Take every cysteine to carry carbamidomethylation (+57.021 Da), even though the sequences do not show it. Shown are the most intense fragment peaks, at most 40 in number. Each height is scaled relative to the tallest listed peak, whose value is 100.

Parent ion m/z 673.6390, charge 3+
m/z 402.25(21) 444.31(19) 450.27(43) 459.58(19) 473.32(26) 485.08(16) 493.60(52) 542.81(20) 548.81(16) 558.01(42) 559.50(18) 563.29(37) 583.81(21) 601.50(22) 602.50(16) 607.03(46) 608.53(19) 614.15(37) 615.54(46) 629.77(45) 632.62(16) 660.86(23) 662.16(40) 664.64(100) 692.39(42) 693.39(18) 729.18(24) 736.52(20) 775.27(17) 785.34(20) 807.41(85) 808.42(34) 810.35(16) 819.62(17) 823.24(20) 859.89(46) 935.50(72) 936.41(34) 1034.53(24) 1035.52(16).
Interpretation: RKS[+79.9663]QM[+15.9949]EEVQDELFQR, almost certain
Mods: phosphorylation on S3 and oxidation on M5; Monoisotopic mass: 2017.8929 Da; Matched intensity: 60%; Backbone bonds with an ion: 6 of 14; Source protein: Epidermal growth factor receptor kinase substrate 8 (Eps8, Q08509); Residues: 682-696; Observed mass: 2017.895 Da
Peak annotations: 444.31: b7-H3PO4++; 450.27: y3+; 493.60: b7++ or b8-H3PO4++; 542.81: b8++; 558.01: b9-H3PO4++; 563.29: y4+; 607.03: b9++; 664.64: b10++; 692.39: y5+; 693.39: y5+ isotope; 729.18: b11++; 736.52: b12-H3PO4++; 785.34: b12++; 807.41: y6+; 808.42: y6+ isotope; 810.35: b13-H3PO4++; 935.50: y7+; 936.41: y7+ isotope; 1034.53: y8+; 1035.52: y8+ isotope

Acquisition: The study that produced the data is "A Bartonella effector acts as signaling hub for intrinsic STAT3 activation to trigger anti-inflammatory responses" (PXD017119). Sample origin: Mus musculus. Experimental condition: strain: JAWS II; extract: TiO2 phosphopeptide enrichment. These spectra were measured on LTQ Orbitrap Elite. Low-resolution MS/MS; allow 0.5 m/z on fragment masses.